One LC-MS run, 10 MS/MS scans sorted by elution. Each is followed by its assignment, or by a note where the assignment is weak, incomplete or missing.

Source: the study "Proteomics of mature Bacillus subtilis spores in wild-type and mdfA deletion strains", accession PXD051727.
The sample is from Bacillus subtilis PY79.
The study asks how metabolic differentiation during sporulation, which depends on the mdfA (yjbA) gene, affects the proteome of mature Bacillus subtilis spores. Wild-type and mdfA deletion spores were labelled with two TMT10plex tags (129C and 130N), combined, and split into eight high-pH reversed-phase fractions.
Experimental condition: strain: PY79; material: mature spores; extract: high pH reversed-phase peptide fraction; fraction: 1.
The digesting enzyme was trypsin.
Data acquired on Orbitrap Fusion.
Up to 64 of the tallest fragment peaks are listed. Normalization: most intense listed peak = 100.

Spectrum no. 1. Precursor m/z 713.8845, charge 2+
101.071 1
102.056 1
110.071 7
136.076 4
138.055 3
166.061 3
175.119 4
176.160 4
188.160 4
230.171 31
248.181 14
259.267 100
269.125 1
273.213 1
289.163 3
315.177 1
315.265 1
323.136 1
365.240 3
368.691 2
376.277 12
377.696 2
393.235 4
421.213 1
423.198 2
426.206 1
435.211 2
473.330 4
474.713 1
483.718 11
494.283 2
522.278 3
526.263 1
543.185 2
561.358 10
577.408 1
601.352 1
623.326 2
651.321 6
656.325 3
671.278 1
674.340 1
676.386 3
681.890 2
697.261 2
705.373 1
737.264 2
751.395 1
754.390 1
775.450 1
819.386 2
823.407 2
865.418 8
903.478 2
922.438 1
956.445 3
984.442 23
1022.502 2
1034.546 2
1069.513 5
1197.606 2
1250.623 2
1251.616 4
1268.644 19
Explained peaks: 101.071 [imm. Q] | 102.056 [imm. E] | 136.076 [imm. Y] | 230.171 [whole tag] | 365.240 [a1] | 376.277 [y1] | 393.235 [b1] | 494.283 [a2] | 522.278 [b2] | 561.358 [y3] | 623.326 [a3] | 651.321 [b3] | 676.386 [y4] | 775.450 [y5] | 865.418 [b5] | 922.438 [b6]
Rank 1: (+229.16)-YEEVDGQK(+229.16) as its M+1 isotope (very strong)
Bonds covered: 7 of 7 | Protein match: DNA-directed RNA polymerase subunit beta (rpoB, P37870)

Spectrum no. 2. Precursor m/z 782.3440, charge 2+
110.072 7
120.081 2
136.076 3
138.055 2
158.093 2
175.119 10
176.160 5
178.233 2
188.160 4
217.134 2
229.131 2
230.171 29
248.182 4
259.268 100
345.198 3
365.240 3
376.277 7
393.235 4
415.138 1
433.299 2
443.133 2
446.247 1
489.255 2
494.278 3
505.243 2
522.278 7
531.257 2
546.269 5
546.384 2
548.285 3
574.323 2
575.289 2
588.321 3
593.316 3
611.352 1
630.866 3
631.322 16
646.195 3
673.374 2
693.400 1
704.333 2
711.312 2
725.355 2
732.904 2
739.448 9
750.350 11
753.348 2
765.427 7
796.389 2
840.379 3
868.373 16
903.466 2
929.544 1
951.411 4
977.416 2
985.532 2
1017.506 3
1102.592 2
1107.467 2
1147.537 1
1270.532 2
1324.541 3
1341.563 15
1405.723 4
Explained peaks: 120.081 [imm. F] | 136.076 [imm. Y] | 158.093 [y1-NH3] | 175.119 [y1] | 230.171 [whole tag] | 365.240 [a1] | 393.235 [b1] | 522.278 [b2] | 531.257 [y4-NH3] | 548.285 [y4] | 593.316 [b3] | 631.322 [y5-CH4SO] | 725.355 [a4] | 753.348 [b4] | 840.379 [a5] | 868.373 [b5] | 951.411 [b6-CH4SO] | 977.416 [y8-CH4SO]
Rank 1: (+229.16)-YEAC(+57.02)DM(+15.99)PFER as its M+1 isotope (very strong)
Bonds covered: 7 of 9 | Protein match: Bifunctional cytochrome P450/NADPH--P450 reductase 1 (cypD, O08394)

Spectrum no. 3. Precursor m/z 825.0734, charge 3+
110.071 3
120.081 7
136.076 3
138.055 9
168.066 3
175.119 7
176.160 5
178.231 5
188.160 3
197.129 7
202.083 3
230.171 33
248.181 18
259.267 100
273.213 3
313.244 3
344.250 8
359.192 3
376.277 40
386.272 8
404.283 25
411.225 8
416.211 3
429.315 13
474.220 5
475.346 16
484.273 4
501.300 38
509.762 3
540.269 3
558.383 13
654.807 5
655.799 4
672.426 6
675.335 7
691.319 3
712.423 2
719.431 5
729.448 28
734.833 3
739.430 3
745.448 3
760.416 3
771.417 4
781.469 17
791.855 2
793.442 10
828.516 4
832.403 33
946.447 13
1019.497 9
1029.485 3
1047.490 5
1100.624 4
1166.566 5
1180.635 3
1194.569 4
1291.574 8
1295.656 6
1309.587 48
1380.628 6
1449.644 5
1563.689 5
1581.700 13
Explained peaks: 120.081 [imm. F] | 202.083 [int(SN)] | 230.171 [whole tag] | 359.192 [b4++] | 376.277 [y1] | 386.272 [b1] | 475.346 [y2] | 484.273 [b2-NH3] | 501.300 [b2] | 558.383 [y3-CH4SO] | 672.426 [y4-CH4SO] | 729.448 [y5-CH4SO] | 793.442 [y5] | 828.516 [y6-CH4SO] | 832.403 [b5] | 946.447 [b6] | 1019.497 [a7] | 1029.485 [b7-H2O] | 1047.490 [b7] | 1100.624 [y9-CH4SO] | 1166.566 [a8] | 1194.569 [b8] | 1291.574 [b9-H2O] | 1309.587 [b9] | 1380.628 [b10] | 1449.644 [b11-H2O] | 1563.689 [b12-H2O] | 1581.700 [b12]
Rank 1: (+229.16)-RN(+0.98)SEN(+0.98)NTFDASNVGNM(+15.99)VK(+229.16) (moderate); alternatively (+229.16)-RN(+0.98)SENN(+0.98)TFDASNVGNM(+15.99)VK(+229.16) (very weak)
Protein match: Uncharacterized protein YhcM (yhcM, P54597)

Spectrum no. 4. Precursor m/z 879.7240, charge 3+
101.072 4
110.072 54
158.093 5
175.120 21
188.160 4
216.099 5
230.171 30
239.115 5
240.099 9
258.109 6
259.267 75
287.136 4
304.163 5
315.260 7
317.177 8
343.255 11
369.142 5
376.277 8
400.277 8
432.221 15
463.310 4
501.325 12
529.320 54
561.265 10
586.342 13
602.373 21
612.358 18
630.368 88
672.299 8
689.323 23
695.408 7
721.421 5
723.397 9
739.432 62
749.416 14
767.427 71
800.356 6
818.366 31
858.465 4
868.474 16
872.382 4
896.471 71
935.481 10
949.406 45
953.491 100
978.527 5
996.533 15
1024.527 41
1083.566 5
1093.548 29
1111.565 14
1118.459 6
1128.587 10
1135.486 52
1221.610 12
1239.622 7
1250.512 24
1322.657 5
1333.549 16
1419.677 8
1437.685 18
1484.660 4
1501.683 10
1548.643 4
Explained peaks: 101.072 [imm. Q] | 110.072 [imm. H] | 158.093 [y1-NH3] | 175.120 [y1] | 216.099 [int(SQ)] | 230.171 [whole tag] | 239.115 [int(TH)] | 240.099 [int(EQ-H2O)] | 258.109 [int(EQ)] | 287.136 [y2-NH3] | 304.163 [y2] | 315.260 [a1] | 343.255 [b1] | 400.277 [b2] | 432.221 [y3] | 501.325 [a3] | 529.320 [b3] | 561.265 [y4] | 602.373 [a4] | 612.358 [b4-H2O] | 630.368 [b4] | 672.299 [y5-NH3] | 689.323 [y5] | 739.432 [a5] | 749.416 [b5-H2O] | 767.427 [b5] | 800.356 [y6-H2O] | 818.366 [y6] | 868.474 [a6] | 896.471 [b6] | 935.481 [b7-H2O] | 949.406 [y7] | 953.491 [b7] | 996.533 [a8] | 1024.527 [b8] | 1083.566 [a9] | 1093.548 [b9-H2O] | 1111.565 [b9] | 1118.459 [y8-NH3] | 1135.486 [y8] | 1221.610 [b10-H2O] | 1239.622 [b10] | 1250.512 [y9] | 1322.657 [b11-CH4SO] | 1333.549 [y10-CH4SO] | 1437.685 [b12-CH4SO] | 1484.660 [b12-NH3] | 1501.683 [b12] | 1548.643 [y12-CH4SO]
Rank 1: (+229.16)-IGETHEGASQM(+15.99)DWMEQEQER as its M+1 isotope (very strong)
Bonds covered: 19 of 19 | Protein match: Elongation factor G (fusA, P80868)

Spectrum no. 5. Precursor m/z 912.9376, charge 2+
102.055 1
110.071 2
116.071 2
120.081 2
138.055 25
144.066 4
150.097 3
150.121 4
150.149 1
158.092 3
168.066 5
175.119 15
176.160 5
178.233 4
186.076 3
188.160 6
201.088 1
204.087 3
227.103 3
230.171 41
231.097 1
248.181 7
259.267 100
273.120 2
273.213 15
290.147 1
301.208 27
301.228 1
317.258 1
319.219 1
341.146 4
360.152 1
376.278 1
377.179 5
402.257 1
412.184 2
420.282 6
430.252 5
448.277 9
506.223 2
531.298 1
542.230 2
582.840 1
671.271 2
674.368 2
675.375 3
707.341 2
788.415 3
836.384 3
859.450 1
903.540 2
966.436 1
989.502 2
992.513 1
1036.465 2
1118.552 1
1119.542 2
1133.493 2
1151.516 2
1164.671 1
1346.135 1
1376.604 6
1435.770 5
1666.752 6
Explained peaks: 102.055 [imm. E] | 120.081 [imm. F] | 158.092 [y1-NH3] | 175.119 [y1] | 230.171 [whole tag] | 273.120 [y2-NH3] | 273.213 [a1] | 290.147 [y2] | 301.208 [b1] | 341.146 [int(PEN)] | 360.152 [y3-NH3] | 377.179 [y3] | 412.184 [int(PENA)] | 420.282 [a2] | 448.277 [b2] | 506.223 [y4] | 674.368 [b4] | 675.375 [b4 iso1] | 788.415 [b5] | 859.450 [b6]
Rank 1: (+229.16)-AFPENAEEVTESDR as its M+2 isotope (very strong)
Bonds covered: 9 of 13 | Protein match: Uncharacterized protein YwjG (ywjG, P06629)

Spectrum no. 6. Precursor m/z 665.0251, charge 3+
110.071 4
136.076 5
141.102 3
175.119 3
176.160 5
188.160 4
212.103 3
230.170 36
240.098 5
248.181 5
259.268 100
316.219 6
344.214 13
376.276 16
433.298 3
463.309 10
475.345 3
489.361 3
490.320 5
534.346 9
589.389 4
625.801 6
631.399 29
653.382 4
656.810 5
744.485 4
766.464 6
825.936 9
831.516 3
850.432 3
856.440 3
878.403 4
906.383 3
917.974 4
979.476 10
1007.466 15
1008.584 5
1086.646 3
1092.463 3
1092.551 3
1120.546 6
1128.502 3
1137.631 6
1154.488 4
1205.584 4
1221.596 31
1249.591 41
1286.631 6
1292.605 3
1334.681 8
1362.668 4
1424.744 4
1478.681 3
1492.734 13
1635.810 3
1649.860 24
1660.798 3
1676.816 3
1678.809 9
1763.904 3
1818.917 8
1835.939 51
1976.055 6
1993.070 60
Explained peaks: 230.170 [whole tag] | 316.219 [a1] | 344.214 [b1] | 376.276 [y1] | 463.309 [y2] | 534.346 [y3] | 631.399 [y4] | 744.485 [y5] | 856.440 [b6] | 1008.584 [y7] | 1137.631 [y8] | 1221.596 [a9] | 1249.591 [b9] | 1334.681 [a10] | 1362.668 [b10] | 1424.744 [y11] | 1649.860 [y13] | 1993.070 [prec]
Rank 1: (+229.16)-NPQTGEEIEIPASK(+229.16) with a sodium ion in place of a proton (+21.982 Da) (unlocalised) (strong)
Protein match: DNA-binding protein HU 1 (hbs, P08821)

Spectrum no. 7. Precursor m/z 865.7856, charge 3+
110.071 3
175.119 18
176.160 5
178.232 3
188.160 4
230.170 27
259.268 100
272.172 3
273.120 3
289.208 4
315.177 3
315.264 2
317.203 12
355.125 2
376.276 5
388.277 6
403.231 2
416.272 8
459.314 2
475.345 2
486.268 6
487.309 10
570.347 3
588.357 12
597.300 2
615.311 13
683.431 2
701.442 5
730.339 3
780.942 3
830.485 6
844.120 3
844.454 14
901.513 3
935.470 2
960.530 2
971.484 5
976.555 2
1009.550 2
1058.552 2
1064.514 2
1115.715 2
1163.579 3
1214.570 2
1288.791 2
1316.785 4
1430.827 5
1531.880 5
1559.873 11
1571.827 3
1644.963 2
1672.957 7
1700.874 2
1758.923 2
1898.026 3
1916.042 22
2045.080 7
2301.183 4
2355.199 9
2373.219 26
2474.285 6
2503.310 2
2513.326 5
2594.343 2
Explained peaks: 175.119 [y1] | 230.170 [whole tag] | 273.120 [y2-NH3] | 289.208 [a1] | 317.203 [b1] | 388.277 [a2] | 403.231 [y3] | 416.272 [b2] | 459.314 [a3] | 486.268 [y4-CH4SO] | 487.309 [b3] | 570.347 [b4-H2O] | 588.357 [b4] | 615.311 [y5-CH4SO] | 683.431 [b5-H2O] | 701.442 [b5] | 730.339 [y6-CH4SO] | 830.485 [b6] | 844.120 [prec-CH4SO+++] | 844.454 [prec-CH4SO+++ iso1] | 971.484 [y8-CH4SO] | 1214.570 [y10-CH4SO] | 1288.791 [a8] | 1316.785 [b8] | 1430.827 [b9] | 1531.880 [a10] | 1559.873 [b10] | 1571.827 [y11-CH4SO] | 1644.963 [a11] | 1672.957 [b11] | 1700.874 [y12-CH4SO] | 1898.026 [b13-H2O] | 1916.042 [b13] | 2045.080 [b14] | 2594.343 [prec]
Rank 1: (+229.16)-SVATIEEK(+229.16)NELQDEM(+15.99)IDR as its M+1 isotope (very strong)
Bonds covered: 14 of 17 | Protein match: Transcription-repair-coupling factor (mfd, P37474)

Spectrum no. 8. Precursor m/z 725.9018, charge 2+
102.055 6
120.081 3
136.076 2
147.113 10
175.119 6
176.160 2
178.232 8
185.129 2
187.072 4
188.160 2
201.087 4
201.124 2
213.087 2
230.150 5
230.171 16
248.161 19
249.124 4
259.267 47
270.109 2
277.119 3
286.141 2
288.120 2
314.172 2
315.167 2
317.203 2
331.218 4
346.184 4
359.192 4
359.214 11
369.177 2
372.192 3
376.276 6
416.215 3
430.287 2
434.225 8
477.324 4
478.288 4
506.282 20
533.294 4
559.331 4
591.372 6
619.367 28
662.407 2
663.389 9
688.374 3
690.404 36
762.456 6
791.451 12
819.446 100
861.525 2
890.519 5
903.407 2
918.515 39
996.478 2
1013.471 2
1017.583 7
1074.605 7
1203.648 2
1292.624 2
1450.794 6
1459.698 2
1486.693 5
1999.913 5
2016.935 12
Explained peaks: 102.055 [a1] | 120.081 [imm. F] | 230.171 [whole tag] | 249.124 [a2] | 277.119 [b2] | 372.192 [b3-H2O] | 376.276 [y1] | 477.324 [y2] | 663.389 [y4] | 762.456 [y5] | 861.525 [y6] | 1450.794 [prec]
Rank 1: EFLAEVVGETK(+229.16) (moderate)

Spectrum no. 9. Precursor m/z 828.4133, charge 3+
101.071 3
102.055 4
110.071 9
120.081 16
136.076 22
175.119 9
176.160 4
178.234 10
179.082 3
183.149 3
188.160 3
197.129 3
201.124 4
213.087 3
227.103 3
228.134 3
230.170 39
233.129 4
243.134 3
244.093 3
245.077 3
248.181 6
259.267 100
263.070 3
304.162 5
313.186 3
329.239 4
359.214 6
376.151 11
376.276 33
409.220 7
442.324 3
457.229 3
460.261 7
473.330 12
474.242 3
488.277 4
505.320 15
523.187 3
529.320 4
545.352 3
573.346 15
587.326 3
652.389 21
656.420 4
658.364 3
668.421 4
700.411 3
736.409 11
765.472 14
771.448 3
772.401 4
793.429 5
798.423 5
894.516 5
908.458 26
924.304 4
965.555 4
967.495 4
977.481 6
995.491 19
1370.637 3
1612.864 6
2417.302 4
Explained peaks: 102.055 [imm. E] | 120.081 [imm. F] | 136.076 [imm. Y] | 230.170 [whole tag] | 243.134 [int(EL)] | 263.070 [int(DM(+15.99))] | 359.214 [b1] | 376.151 [int(PYD)] | 376.276 [y1] | 460.261 [b2] | 505.320 [y2] | 523.187 [int(PYDM(+15.99))] | 545.352 [a3] | 573.346 [b3] | 652.389 [y3] | 736.409 [b4] | 765.472 [y4] | 793.429 [b5] | 894.516 [y5] | 908.458 [b6] | 965.555 [y6] | 967.495 [a7] | 977.481 [b7-H2O] | 995.491 [b7] | 1370.637 [b10]
Rank 1: (+229.16)-ETIYGDSPYDM(+15.99)AELFEK(+229.16) as its M+1 isotope (very strong)
Bonds covered: 14 of 16 | Protein match: 1-(5-phosphoribosyl)-5-[(5-phosphoribosylamino)methylideneamino] imidazole-4-carboxamide isomerase (hisA, O35006)

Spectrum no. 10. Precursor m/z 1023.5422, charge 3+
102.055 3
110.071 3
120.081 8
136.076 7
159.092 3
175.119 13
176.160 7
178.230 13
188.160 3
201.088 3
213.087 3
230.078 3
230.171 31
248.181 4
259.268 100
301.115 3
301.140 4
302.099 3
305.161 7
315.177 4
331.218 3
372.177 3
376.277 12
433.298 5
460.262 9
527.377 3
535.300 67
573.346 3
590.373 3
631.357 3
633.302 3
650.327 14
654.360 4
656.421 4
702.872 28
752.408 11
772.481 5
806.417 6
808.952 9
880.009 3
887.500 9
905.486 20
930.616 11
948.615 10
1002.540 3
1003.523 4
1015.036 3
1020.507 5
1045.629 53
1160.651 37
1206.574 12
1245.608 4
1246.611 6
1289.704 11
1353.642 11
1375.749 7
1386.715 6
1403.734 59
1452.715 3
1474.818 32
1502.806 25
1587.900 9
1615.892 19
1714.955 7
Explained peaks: 102.055 [imm. E] | 120.081 [imm. F] | 175.119 [y1] | 230.078 [int(N(+0.98)GG)] | 230.171 [whole tag] | 302.099 [int(GED)] | 305.161 [y2-NH3] | 331.218 [b1] | 460.262 [b2] | 535.300 [y5] | 573.346 [b3] | 633.302 [y6-NH3] | 650.327 [y6] | 806.417 [y8] | 905.486 [y9] | 1020.507 [y10] | 1206.574 [y12] | 1353.642 [y13] | 1452.715 [y14]
Rank 1: (+229.16)-TELK(+229.16)NDENVLVFGEDVGVN(+0.98)GGVFR as its M+2 isotope (weak)